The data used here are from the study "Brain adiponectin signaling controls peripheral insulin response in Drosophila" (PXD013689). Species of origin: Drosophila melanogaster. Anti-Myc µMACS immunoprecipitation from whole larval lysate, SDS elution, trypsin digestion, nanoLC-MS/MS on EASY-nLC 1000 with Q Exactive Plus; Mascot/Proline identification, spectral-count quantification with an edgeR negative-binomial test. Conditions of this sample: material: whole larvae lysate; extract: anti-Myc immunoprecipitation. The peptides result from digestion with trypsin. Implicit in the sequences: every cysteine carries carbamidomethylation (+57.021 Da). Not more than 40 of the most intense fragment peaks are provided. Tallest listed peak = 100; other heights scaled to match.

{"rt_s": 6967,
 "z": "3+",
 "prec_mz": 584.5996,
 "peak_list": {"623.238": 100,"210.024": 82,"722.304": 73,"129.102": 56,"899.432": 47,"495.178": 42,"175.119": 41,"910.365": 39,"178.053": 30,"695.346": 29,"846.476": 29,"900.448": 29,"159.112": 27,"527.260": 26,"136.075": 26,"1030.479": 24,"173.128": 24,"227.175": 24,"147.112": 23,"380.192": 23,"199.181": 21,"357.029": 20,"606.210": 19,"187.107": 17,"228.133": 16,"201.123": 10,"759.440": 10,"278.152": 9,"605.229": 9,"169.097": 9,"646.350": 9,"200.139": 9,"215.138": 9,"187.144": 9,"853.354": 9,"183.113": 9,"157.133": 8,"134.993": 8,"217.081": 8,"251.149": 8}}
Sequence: LHEFPAFGMVQCCR (prob. 99%)
Formula: C76H114N22O20S3
Mass error: +1.6 ppm
Matched intensity: 51%
Backbone bonds with an ion: 10 of 13
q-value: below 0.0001
Protein: GH20802p (Dmel\CG2233, Q9W3L4)
Position in protein: 370-383
Taxon: Drosophila melanogaster
Measured neutral mass: 1750.777 Da
Peak identities: 175.119 (y1) | 495.178 (y3) | 623.238 (y4) | 722.304 (y5) | 853.354 (y6) | 910.365 (y7) | 251.149 (b2) | 380.192 (b3) | 527.260 (b4) | 695.346 (b6) | 899.432 (b8) | 1030.479 (b9) | 605.229 (y4-H2O) | 606.210 (y4-NH3) | 169.097 (PA internal) | 200.139 (VQ-CO internal) | 228.133 (VQ internal)